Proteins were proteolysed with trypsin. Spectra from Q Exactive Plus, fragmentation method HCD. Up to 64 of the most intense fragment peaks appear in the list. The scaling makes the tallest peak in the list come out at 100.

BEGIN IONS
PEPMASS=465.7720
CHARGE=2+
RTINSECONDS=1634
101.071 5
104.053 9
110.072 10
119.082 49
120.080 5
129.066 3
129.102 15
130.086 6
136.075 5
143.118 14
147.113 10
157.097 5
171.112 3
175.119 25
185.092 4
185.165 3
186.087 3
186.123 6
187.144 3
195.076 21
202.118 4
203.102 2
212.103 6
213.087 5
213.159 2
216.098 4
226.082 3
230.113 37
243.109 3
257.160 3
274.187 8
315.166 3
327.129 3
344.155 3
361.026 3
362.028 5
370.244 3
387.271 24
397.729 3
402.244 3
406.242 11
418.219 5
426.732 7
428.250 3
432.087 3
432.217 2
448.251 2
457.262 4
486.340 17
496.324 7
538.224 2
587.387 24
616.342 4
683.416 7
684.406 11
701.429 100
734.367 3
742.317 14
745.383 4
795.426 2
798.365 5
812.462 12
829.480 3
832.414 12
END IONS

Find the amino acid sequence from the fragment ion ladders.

Precursor record: m/z 465.7720 | charge 2+ | neutral mass 929.529 Da.

y-ion series, C-terminus onward, starting at 19.018 (water plus a proton):
y1 175.119: +156.101 = R
y2 274.187: +99.068 = V
y3 387.271: +113.084 = L/I
y4 486.340: +99.069 = V
y5 587.387: +101.047 = T
y6 701.429: +114.042 = N
y7 829.480: +128.051 = Q
The gap from the last y ion to the whole peptide (MH+) is 101.06, which corresponds to T

Beginning at a proton (1.007), read the b ions from the N-terminus:
b2 230.113: +229.106 = a gap that may be Q + T (this step gives no order)
b3 344.155: +114.042 = N

Matched peptide: TQNTVLVR. Calculated mass: 929.529 Da. Telling L from I takes more than these masses.

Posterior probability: 99%
Explained peaks:
  101.071 immonium Q
  175.119 y1
  185.165 VL-CO internal
  202.118 a2
  212.103 b2-H2O
  213.087 b2-NH3
  213.159 VL internal
  216.098 NT internal
  230.113 b2
  243.109 QN internal
  257.160 y2-NH3
  274.187 y2
  315.166 NTV internal
  327.129 b3-NH3
  344.155 b3
  370.244 y3-NH3
  387.271 y3
  406.242 y7-H2O++
  428.250 NTVL internal
  457.262 prec-NH3++
  486.340 y4
  587.387 y5
  683.416 y6-H2O
  684.406 y6-NH3
  701.429 y6
  812.462 y7-NH3
  829.480 y7